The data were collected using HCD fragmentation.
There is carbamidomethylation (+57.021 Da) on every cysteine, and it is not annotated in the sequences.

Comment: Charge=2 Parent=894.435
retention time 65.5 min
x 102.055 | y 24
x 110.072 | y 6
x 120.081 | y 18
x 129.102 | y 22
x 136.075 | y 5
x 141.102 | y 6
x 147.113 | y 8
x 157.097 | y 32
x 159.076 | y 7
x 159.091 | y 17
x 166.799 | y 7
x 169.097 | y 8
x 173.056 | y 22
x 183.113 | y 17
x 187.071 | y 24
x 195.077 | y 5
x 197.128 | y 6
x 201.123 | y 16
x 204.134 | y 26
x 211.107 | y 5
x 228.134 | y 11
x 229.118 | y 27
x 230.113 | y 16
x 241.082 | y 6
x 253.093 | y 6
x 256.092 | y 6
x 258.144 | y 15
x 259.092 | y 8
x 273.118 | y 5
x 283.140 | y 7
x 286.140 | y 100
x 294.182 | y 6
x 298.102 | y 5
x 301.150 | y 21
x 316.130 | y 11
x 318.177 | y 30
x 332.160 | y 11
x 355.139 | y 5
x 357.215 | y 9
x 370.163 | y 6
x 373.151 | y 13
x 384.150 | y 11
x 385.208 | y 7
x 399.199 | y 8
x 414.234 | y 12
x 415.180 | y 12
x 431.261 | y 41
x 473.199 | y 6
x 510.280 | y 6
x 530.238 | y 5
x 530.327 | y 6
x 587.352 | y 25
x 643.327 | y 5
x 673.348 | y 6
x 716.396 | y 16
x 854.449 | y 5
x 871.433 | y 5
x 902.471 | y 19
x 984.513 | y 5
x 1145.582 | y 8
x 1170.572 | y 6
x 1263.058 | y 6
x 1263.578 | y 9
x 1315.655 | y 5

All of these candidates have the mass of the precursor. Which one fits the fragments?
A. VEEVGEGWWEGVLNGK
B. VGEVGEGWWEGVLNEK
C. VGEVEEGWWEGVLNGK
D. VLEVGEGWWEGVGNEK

Answer: C, VGEVEEGWWEGVLNGK. The number of matched b and y ions is 10 for A, 4 for B, 12 for C and 1 for D.

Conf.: 0.99
Annotation: b3 286.140, y4 431.261, b2 157.097, y3 318.177, internal-EV 229.118, y2 204.134, y6 587.352, imm E 102.055, internal-GE 187.071, a2 129.102, y3-17 301.150, y8 902.471, imm W 159.091, internal-EV-28 201.123, y7 716.396, a3 258.144, internal-EGW 373.151, internal-GEVE 415.180, y4-17 414.234, internal-WE 316.130, internal-LN 228.134, a4 357.215, y10 1145.582, y1 147.113, internal-EE 259.092, internal-GE-28 159.076, b4 385.208, internal-EE-18 241.082, y5 530.327, internal-EV-18 211.107, internal-EGW-18 355.139